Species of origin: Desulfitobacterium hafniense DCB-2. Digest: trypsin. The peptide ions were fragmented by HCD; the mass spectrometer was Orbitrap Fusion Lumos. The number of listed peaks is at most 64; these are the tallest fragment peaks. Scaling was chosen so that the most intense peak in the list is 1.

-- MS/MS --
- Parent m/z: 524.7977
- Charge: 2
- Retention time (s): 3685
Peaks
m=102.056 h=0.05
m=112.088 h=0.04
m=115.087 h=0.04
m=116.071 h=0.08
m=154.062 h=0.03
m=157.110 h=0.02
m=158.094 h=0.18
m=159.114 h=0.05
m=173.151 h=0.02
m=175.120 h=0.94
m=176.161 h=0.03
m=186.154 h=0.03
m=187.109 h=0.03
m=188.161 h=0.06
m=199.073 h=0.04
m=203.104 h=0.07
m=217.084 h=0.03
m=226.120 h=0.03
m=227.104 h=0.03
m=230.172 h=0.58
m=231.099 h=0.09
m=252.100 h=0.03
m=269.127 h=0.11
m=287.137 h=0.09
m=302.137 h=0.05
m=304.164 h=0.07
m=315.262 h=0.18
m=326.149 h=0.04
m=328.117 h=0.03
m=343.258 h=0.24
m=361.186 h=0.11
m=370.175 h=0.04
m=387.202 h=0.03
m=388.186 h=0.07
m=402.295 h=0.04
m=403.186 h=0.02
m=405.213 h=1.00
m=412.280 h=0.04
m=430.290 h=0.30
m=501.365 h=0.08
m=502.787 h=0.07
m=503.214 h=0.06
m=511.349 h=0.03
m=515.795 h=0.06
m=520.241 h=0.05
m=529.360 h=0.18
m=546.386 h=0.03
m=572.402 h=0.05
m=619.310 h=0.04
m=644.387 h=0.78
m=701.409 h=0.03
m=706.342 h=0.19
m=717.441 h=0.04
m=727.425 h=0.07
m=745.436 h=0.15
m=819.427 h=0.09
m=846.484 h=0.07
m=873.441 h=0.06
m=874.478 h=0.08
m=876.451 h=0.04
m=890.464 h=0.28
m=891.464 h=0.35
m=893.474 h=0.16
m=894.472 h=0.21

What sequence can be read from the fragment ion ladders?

The uncharged mass of the precursor at m/z 524.7977 (2+) is 1047.581 Da.

From a start of water plus a proton (19.018), the y ions read from the C-terminal end:
y1 175.120: +156.102 = R
y2 304.164: +129.044 = E
y3 405.213: +101.049 = T
y4 520.241: +115.028 = D
y5 619.310: +99.069 = V
y6 706.342: +87.032 = S
From the last y ion to the whole peptide (MH+): 342.25 = L/I with the terminal +229.16

For the b series, read from the N-terminus and start from a proton (1.007):
b1 343.258: +342.251 = L/I with the terminal +229.16
b2 430.290: +87.032 = S
b3 529.360: +99.070 = V
b4 644.387: +115.027 = D
b5 745.436: +101.049 = T
b6 874.478: +129.042 = E
Final b -> MH+ less water: 156.10 = R

It matches (+229.16)-LSVDTER, which is 1047.576 Da by calculation. The ladders do not distinguish L from I.

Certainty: confident
Annotation: 102.056 E immonium; 112.088 R-NH3 immonium; 157.110 y1-H2O; 158.094 y1-NH3; 159.114 int. SV-CO; 175.120 y1; 187.109 int. SV; 199.073 int. DT-H2O; 203.104 int. TE-CO; 217.084 int. DT; 230.172 cleaved tag; 231.099 int. TE; 287.137 y2-NH3; 302.137 int. SVD; 304.164 y2; 315.262 a1; 343.258 b1; 387.202 y3-H2O; 388.186 y3-NH3; 402.295 a2; 403.186 int. SVDT; 405.213 y3; 412.280 b2-H2O; 430.290 b2; 501.365 a3; 503.214 y4-NH3; 511.349 b3-H2O; 515.795 precursor-H2O^2+; 520.241 y4; 529.360 b3; 619.310 y5; 644.387 b4; 706.342 y6; 717.441 a5; 727.425 b5-H2O; 745.436 b5; 846.484 a6; 874.478 b6